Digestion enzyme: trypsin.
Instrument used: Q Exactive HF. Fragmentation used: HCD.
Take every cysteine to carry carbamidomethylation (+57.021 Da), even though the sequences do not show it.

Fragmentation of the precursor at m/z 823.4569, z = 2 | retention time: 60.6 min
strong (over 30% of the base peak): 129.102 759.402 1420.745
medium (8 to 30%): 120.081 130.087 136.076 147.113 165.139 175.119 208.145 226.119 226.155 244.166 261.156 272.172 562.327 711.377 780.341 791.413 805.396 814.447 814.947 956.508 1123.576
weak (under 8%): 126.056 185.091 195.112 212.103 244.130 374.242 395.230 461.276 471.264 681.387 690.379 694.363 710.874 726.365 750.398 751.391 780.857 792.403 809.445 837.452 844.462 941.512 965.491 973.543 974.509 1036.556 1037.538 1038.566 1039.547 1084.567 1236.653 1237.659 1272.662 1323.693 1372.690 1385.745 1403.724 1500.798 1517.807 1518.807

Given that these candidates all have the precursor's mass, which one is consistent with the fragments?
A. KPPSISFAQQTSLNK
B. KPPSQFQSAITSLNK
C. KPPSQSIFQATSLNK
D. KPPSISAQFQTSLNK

KPPSISAQFQTSLNK, listed as D.

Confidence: firm, 99%
Peak annotations: imm F at 120.08, y1-H2O at 129.10, y1-NH3 at 130.09, y1 at 147.11, internal-PS at 185.09, internal-PP at 195.11, b2-H2O at 208.15, b2 at 226.16, y2-NH3 at 244.13, y2 at 261.16, y3 at 374.24, internal-PPSI at 395.23, y4 at 461.28, y5 at 562.33, b7 at 681.39, y6 at 690.38, y13 2+ at 710.87, y13 2+ M+1 at 711.38, b14 2+ at 750.40, y14 2+ at 759.40, b8 at 809.45, parent-H2O 2+ at 814.45, parent-NH3 2+ at 814.95, y7 at 837.45, b9 at 956.51, y8 at 965.49, y9 at 1036.56, b10 at 1084.57, y10 at 1123.58, y11 at 1236.65, y11 M+1 at 1237.66, b12 at 1272.66, y12 at 1323.69, b13 at 1385.75, y13-NH3 at 1403.72, y13 at 1420.75, y14-NH3 at 1500.80, y14 at 1517.81, y14 M+1 at 1518.81